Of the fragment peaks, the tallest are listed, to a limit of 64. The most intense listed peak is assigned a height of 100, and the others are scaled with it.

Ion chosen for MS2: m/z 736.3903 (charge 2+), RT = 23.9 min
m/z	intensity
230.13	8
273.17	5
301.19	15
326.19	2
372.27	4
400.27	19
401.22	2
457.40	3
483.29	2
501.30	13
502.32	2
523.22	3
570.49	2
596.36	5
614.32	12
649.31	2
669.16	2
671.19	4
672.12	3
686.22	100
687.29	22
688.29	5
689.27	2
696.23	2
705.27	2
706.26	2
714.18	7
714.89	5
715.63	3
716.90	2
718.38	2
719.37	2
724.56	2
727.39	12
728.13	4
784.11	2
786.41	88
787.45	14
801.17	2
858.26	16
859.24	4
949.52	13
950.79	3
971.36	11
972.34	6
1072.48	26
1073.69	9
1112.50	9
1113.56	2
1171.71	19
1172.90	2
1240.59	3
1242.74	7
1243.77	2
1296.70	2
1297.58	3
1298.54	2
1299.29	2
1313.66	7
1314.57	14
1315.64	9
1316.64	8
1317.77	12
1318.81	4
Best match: (tmt)-AVTLGDYYQGR (secure, 99%)
Mods: a TMT 6/10/11-plex tag on the N-terminus | Theoretical neutral mass: 1470.7670 Da | Mass error: -0.6 ppm | Explained intensity: 75% | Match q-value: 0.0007 | Protein match: Lipolysis-stimulated lipoprotein receptor (LSR, Q86X29) | Organism: Homo sapiens | Stretches of unproven order: none
Annotated peaks: 523.22: y4, 686.22: y5, 801.17: y6, 858.26: y7, 971.36: y8, 1072.48: y9, 1171.71: y10, 301.19: b1, 400.27: b2, 501.30: b3, 614.32: b4, 786.41: b6, 949.52: b7, 1112.50: b8, 1240.59: b9, 1297.58: b10, 483.29: b3-H2O, 596.36: b4-H2O, 273.17: a1, 372.27: a2, 727.39: parent-H2O++, 401.22: b2 isotope, 502.32: b3 isotope, 687.29: y5 isotope, 787.45: b6 isotope, 859.24: y7 isotope, 972.34: y8 isotope, 1113.56: b8 isotope, 1172.90: y10 isotope, 1298.54: b10 isotope

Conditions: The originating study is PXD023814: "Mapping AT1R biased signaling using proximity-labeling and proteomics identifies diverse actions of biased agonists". Sample organism: Homo sapiens. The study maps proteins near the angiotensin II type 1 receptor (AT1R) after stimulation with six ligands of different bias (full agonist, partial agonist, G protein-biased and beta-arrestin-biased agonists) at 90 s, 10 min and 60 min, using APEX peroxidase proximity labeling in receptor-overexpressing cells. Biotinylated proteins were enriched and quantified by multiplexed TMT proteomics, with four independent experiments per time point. Recorded for this sample: material: cells (streptavidin-enriched proximity-labeled proteins); genotype: doxycycline-inducible AT1R-APEX overexpression; extract: biotin-streptavidin enrichment; method: TMT multiplexed labeling, Orbitrap. Digestion of the proteins employed trypsin. Fragmentation was done with CID. Fragment tolerance: 0.5 m/z.